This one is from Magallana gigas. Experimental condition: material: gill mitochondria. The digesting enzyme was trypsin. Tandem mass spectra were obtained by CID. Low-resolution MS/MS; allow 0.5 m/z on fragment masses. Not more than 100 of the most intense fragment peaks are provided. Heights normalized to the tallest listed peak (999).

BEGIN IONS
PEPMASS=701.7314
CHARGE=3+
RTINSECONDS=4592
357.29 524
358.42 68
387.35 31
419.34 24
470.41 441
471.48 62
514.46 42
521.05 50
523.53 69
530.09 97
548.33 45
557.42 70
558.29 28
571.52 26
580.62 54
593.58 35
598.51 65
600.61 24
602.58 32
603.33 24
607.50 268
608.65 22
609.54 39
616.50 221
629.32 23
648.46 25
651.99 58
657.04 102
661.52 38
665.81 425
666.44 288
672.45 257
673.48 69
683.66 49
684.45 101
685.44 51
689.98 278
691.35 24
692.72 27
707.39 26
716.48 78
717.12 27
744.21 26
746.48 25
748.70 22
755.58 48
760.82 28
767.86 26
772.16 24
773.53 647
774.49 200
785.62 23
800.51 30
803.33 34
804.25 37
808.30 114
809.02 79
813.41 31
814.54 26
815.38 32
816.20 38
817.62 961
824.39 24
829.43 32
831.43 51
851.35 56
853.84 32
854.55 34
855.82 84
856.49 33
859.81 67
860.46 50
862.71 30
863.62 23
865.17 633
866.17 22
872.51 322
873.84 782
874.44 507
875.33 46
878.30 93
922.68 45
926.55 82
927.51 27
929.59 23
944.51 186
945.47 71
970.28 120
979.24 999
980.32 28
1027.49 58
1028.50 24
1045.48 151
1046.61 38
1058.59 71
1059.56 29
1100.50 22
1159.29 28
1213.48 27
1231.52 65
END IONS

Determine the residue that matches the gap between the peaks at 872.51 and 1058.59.
Gap of 186.08 observed, consistent with residue mass 186.08 for tryptophan (W).

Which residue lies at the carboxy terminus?
K (lysine).

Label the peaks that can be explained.
y3 +PIK 357.29, y4 +L 470.41, y5 +S 557.42, y6 +D 672.45, y7 +T 773.53, y8 +V 872.51, y9 +W 1058.59, y9++ 530.09, b6 684.45, b7 +F 831.43, b8 +I 944.51, b10++ +TW 616.50, b11++ +V 665.81, b12++ +T 716.48, b14++ +DS 817.62, b15++ +L 874.44, b17++ +PI 979.24, y8-H2O 854.55, b8-H2O 926.55, b10-H2O++ 607.50, b11-H2O++ 657.04, b17-H2O++ 970.28, y3 isotope 358.42, y4 isotope 471.48, y5 isotope 558.29, y6 isotope 673.48, b6 isotope 685.44, y7 isotope 774.49, b8-H2O isotope 927.51, b8 isotope 945.47, y9 isotope 1059.56

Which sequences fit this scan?
ELDKVVFITWVTDSLPIK
Est. probability: 99%
Close rivals: none in contention

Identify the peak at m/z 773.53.
m/z 773.53 is y7: the last 7 residues (TDSLPIK), charge 1+.

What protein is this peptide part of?
Cofilin (CGI_10027462, K1PYB0), residues 98 to 115 (other genes whose proteins hold it: 6).

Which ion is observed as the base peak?
Assignment for m/z 979.24: b17++, i.e. the first 17 residues (ELDKVVFITWVTDSLPI), charge 2+.

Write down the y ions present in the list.
y3, y4, y5, y6, y7, y8 and y9.